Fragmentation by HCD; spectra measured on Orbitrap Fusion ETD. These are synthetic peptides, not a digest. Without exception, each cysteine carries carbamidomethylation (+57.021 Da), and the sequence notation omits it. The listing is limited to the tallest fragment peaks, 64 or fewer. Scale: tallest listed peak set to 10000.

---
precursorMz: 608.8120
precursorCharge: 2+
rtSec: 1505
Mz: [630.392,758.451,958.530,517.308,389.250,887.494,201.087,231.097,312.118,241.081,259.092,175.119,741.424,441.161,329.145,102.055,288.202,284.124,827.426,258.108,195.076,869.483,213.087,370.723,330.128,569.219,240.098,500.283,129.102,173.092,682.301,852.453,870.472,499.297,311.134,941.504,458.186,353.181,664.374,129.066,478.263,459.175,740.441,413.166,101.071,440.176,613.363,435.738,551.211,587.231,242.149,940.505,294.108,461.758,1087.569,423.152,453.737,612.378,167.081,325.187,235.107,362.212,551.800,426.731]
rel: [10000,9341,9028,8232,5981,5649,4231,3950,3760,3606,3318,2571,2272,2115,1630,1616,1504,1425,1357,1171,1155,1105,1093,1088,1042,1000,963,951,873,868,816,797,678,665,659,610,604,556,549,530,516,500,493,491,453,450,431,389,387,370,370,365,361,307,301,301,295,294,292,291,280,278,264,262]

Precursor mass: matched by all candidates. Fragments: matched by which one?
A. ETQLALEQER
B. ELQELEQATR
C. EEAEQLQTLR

C.

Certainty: confident, 99%
Assigned peaks:
101.071,imm. Q
102.055,a1
173.092,int EA-CO
175.119,y1
201.087,int EA
231.097,a2
240.098,int EQ-H2O
241.081,b2-H2O
242.149,int QL
258.108,int EQ
259.092,b2
288.202,y2
311.134,int AEQ-H2O
312.118,b3-H2O
329.145,int AEQ
330.128,b3
370.723,y6-H2O++
389.250,y3
435.738,y7-NH3++
441.161,b4-H2O
458.186,int EAEQ
459.175,b4
499.297,y4-H2O
500.283,y4-NH3
517.308,y4
569.219,b5-H2O
587.231,b5
612.378,y5-H2O
613.363,y5-NH3
630.392,y5
682.301,b6-H2O
740.441,y6-H2O
741.424,y6-NH3
758.451,y6
869.483,y7-H2O
870.472,y7-NH3
887.494,y7
941.504,y8-NH3
958.530,y8
1087.569,y9